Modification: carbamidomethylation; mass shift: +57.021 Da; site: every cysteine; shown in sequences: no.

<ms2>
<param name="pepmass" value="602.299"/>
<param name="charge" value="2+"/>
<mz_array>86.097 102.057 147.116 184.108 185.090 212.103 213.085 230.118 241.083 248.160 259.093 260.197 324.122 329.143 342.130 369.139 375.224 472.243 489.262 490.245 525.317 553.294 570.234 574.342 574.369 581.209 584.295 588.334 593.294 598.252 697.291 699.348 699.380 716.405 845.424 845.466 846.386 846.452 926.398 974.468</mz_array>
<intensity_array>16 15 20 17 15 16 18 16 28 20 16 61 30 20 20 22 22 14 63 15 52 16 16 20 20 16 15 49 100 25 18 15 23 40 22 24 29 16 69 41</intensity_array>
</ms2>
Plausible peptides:
  QTEEQVNDLK (99%)
Modifications: none | Theoretical neutral mass: 1202.5779 Da | Backbone bonds with an ion: 7 of 9 | From protein: Nucleoprotein TPR (TPR, P12270) | Taxon: Homo sapiens | Order taken from the database: Q1-T2, L9-K10
Fragment assignments:
imm L/I	86.097
b2-H2O+	212.103
b2-NH3+	213.085
internal EE-H2O	241.083
internal EE	259.093
y2+	260.197
internal VND	329.143
b3-NH3+	342.130
y3+	375.224
y4-NH3+	472.243
y4+	489.262
y5+	588.334
p-H2O++	593.294
b5-H2O+	598.252
y6-NH3+	699.380
y6+	716.405
y7+	845.424
b8-H2O+	926.398
y8+	974.468

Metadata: Organism(s): Homo sapiens. Sample conditions: material: induced pluripotent stem cells; strain: 32R1-P32. The peptides result from digestion with trypsin. Acquisition instrument: TripleTOF 5600.